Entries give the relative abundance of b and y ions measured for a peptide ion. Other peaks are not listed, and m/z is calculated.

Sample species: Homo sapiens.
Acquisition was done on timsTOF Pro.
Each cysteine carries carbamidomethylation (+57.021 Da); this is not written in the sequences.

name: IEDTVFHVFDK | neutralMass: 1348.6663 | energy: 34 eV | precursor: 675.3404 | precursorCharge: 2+
243.134 = 394 (b2)
262.140 = 147 (y2)
409.208 = 781 (y3)
459.209 = 441 (b4)
508.277 = 558 (y4)
558.277 = 153 (b5)
645.336 = 629 (y5)
705.345 = 306 (b6)
792.404 = 999 (y6)
842.404 = 176 (b7)
891.472 = 323 (y7)
941.473 = 147 (b8)
992.520 = 247 (y8)
1107.547 = 740 (y9)
1236.589 = 65 (y10)

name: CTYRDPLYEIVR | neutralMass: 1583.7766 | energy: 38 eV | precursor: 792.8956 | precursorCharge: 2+
387.271 = 985 (y3)
516.314 = 718 (y4)
581.250 = 859 (b4)
679.377 = 900 (y5)
696.277 = 999 (b5)
792.461 = 352 (y6)
793.330 = 872 (b6)
889.514 = 957 (y7)
906.414 = 718 (b7)
1198.520 = 703 (b9)
1311.604 = 577 (b10)

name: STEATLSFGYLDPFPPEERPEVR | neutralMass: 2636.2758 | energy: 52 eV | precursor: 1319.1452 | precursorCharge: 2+
274.187 = 999 (y2)
500.283 = 534 (y4)
603.298 = 779 (b6)
1285.595 = 383 (b12)
1352.696 = 314 (y11)

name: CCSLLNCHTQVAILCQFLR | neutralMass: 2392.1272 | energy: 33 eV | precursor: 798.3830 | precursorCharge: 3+
321.069 = 522 (b2)
408.101 = 522 (b3)
435.271 = 403 (y3)
475.268 = 578 (y7^2)
510.787 = 742 (y8^2)
563.330 = 385 (y4)
624.350 = 568 (y10^2)
634.269 = 578 (b5)
637.757 = 92 (b10^2)
687.292 = 999 (b11^2)
722.810 = 623 (b12^2)
723.361 = 770 (y5)
748.312 = 440 (b6)
823.419 = 412 (y13^2)
835.894 = 660 (b14^2)
836.445 = 330 (y6)
880.440 = 467 (y14^2)
936.982 = 660 (y15^2)
949.529 = 788 (y7)
993.524 = 596 (y16^2)
1020.566 = 266 (y8)
1037.040 = 238 (y17^2)
1117.056 = 449 (y18^2)
1119.634 = 403 (y9)

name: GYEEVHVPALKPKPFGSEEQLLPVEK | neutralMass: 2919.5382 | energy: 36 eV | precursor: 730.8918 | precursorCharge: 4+
221.092 = 251 (b2)
276.155 = 501 (y2)
293.184 = 40 (y5^2)
350.135 = 279 (b3)
358.156 = 92 (b6^2)
375.224 = 40 (y3)
413.755 = 239 (y7^2)
456.217 = 422 (b8^2)
472.277 = 999 (y4)
479.177 = 139 (b4)
548.277 = 219 (b10^2)
578.246 = 207 (b5)
585.361 = 684 (y5)
660.851 = 195 (b12^2)
688.359 = 334 (y12^2)
698.445 = 525 (y6)
715.305 = 111 (b6)
724.898 = 354 (b13^2)
736.885 = 231 (y13^2)
800.933 = 259 (y14^2)
814.373 = 295 (b7)
826.503 = 322 (y7)
846.959 = 115 (b15^2)
849.459 = 103 (y15^2)
875.470 = 354 (b16^2)
911.426 = 147 (b8)
918.986 = 322 (b17^2)
955.546 = 195 (y8)
982.463 = 115 (b9)
983.507 = 247 (b18^2)
1005.567 = 251 (y18^2)
1048.028 = 267 (b19^2)
1054.094 = 103 (y19^2)
1084.589 = 314 (y9)
1095.547 = 235 (b10)
1103.628 = 135 (y20^2)
1112.058 = 207 (b20^2)
1168.600 = 123 (b21^2)
1171.620 = 283 (y10)
1172.157 = 179 (y21^2)
1223.642 = 111 (b11)
1228.642 = 175 (y11)
1375.710 = 103 (y12)
1472.763 = 151 (y13)
1697.911 = 334 (y15)

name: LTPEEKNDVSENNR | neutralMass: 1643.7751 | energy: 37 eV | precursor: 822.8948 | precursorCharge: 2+
403.205 = 851 (y3)
441.234 = 149 (b4)
532.247 = 378 (y4)
570.277 = 716 (b5)
619.279 = 135 (y5)
698.372 = 945 (b6)
718.348 = 661 (y6)
812.415 = 594 (b7)
833.375 = 297 (y7)
947.418 = 797 (y8)
1026.510 = 729 (b9)
1113.542 = 999 (b10)
1204.555 = 580 (y10)
1333.598 = 959 (y11)
1356.628 = 175 (b12)
1430.651 = 594 (y12)

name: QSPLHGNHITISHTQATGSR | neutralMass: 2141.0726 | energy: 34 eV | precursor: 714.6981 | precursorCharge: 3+
262.151 = 348 (y2)
420.220 = 333 (y4)
429.215 = 451 (y8^2)
436.212 = 629 (b8^2)
472.731 = 385 (y9^2)
491.257 = 880 (y5)
492.754 = 451 (b9^2)
529.273 = 807 (y10^2)
563.294 = 185 (b5)
579.797 = 429 (y11^2)
599.820 = 607 (b11^2)
619.316 = 244 (y6)
620.315 = 311 (b6)
636.339 = 348 (y12^2)
643.336 = 999 (b12^2)
720.363 = 296 (y7)
734.358 = 259 (b7)
761.890 = 207 (y14^2)
762.389 = 525 (b14^2)
790.400 = 111 (y15^2)
857.422 = 644 (y8)
858.930 = 555 (y16^2)
871.417 = 274 (b8)
915.472 = 303 (y17^2)
944.454 = 318 (y9)
963.998 = 548 (y18^2)
1007.514 = 548 (y19^2)
1057.538 = 281 (y10)
1158.586 = 266 (y11)
1198.633 = 229 (b11)

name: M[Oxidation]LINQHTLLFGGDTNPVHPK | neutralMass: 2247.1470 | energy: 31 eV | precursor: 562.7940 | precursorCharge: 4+
244.166 = 246 (y2)
261.127 = 362 (b2)
289.176 = 403 (y5^2)
346.198 = 367 (y6^2)
374.211 = 157 (b3)
381.224 = 318 (y3)
396.722 = 262 (y7^2)
427.713 = 334 (b7^2)
454.235 = 189 (y8^2)
480.293 = 238 (y4)
484.255 = 274 (b8^2)
488.254 = 85 (b4)
511.257 = 189 (y10^2)
540.797 = 258 (b9^2)
577.346 = 999 (y5)
614.331 = 282 (b10^2)
616.312 = 226 (b5)
642.842 = 250 (b11^2)
671.353 = 185 (b12^2)
691.389 = 330 (y6)
697.875 = 214 (y13^2)
753.371 = 242 (b6)
792.436 = 44 (y7)
836.412 = 137 (b15^2)
854.419 = 294 (b7)
964.485 = 81 (y9)
967.503 = 153 (b8)
1021.506 = 201 (y10)
1080.587 = 181 (b9)
1168.575 = 173 (y11)
1284.677 = 89 (b11)
1394.743 = 278 (y13)

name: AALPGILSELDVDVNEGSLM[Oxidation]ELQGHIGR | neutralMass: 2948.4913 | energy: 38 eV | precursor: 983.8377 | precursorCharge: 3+
232.140 = 389 (y2)
256.166 = 376 (b3)
410.240 = 999 (b5)
482.283 = 222 (y4)
523.324 = 469 (b6)
539.305 = 228 (y5)
585.308 = 512 (y10^2)
636.408 = 382 (b7)
657.335 = 339 (y12^2)
667.363 = 567 (y6)
721.856 = 327 (y13^2)
723.440 = 216 (b8)
780.448 = 234 (y7)
885.926 = 413 (y16^2)
909.490 = 68 (y8)
935.460 = 500 (y17^2)
965.567 = 469 (b10)
992.973 = 419 (y18^2)
1049.515 = 142 (y19^2)
1114.037 = 629 (y20^2)
1157.553 = 271 (y21^2)
1179.662 = 166 (b12)
1214.095 = 752 (y22^2)
1270.637 = 148 (y23^2)
1299.147 = 308 (y24^2)
1347.674 = 450 (y25^2)
1442.706 = 321 (y13)

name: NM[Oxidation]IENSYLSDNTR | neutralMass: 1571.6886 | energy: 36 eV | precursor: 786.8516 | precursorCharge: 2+
262.086 = 809 (b2)
375.170 = 961 (b3)
390.210 = 468 (y3)
504.212 = 999 (b4)
505.237 = 582 (y4)
592.269 = 683 (y5)
618.255 = 379 (b5)
705.287 = 746 (b6)
705.353 = 923 (y6)
868.351 = 303 (b7)
868.416 = 468 (y7)
955.448 = 683 (y8)
1068.467 = 443 (b9)
1069.491 = 860 (y9)
1198.533 = 392 (y10)
1311.618 = 266 (y11)

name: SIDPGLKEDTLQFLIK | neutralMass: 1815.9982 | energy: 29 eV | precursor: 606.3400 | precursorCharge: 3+
201.123 = 175 (b2)
260.197 = 198 (y2)
316.150 = 161 (b3)
324.708 = 144 (y5^2)
413.203 = 85 (b4)
470.225 = 59 (b5)
520.349 = 192 (y4)
617.856 = 141 (y10^2)
648.408 = 135 (y5)
674.398 = 119 (y11^2)
702.909 = 186 (y12^2)
722.870 = 107 (b13^2)
751.435 = 999 (y13^2)
761.492 = 150 (y6)
808.948 = 672 (y14^2)
862.540 = 166 (y7)
865.490 = 175 (y15^2)
977.567 = 169 (y8)
1056.521 = 121 (b10)
1106.609 = 104 (y9)
1234.704 = 28 (y10)
1347.788 = 133 (y11)

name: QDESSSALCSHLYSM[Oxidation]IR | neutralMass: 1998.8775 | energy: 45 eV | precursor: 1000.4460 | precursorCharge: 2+
244.093 = 759 (b2)
288.203 = 923 (y2)
373.135 = 734 (b3)
435.238 = 139 (y3)
460.167 = 734 (b4)
522.270 = 999 (y4)
547.199 = 809 (b5)
634.231 = 455 (b6)
685.334 = 139 (y5)
705.269 = 721 (b7)
798.418 = 594 (y6)
818.353 = 379 (b8)
935.477 = 506 (y7)
1022.509 = 493 (y8)
1182.539 = 734 (y9)
1202.474 = 392 (b11)
1315.558 = 164 (b12)
1453.693 = 303 (y12)
1478.622 = 152 (b13)

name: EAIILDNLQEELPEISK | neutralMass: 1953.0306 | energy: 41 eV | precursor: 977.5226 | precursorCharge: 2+
234.145 = 655 (y2)
314.171 = 729 (b3)
347.229 = 655 (y3)
427.255 = 442 (b4)
476.271 = 999 (y4)
540.339 = 262 (b5)
573.324 = 614 (y5)
655.366 = 90 (b6)
686.408 = 500 (y6)
769.409 = 279 (b7)
815.451 = 426 (y7)
882.493 = 524 (b8)
944.494 = 279 (y8)
1072.552 = 82 (y9)
1139.594 = 295 (b10)
1640.874 = 90 (y14)

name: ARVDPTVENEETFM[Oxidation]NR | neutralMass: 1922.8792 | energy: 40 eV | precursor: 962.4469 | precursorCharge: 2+
436.197 = 594 (y3)
442.241 = 999 (b4)
684.313 = 721 (y5)
813.356 = 152 (y6)
1482.653 = 291 (y12)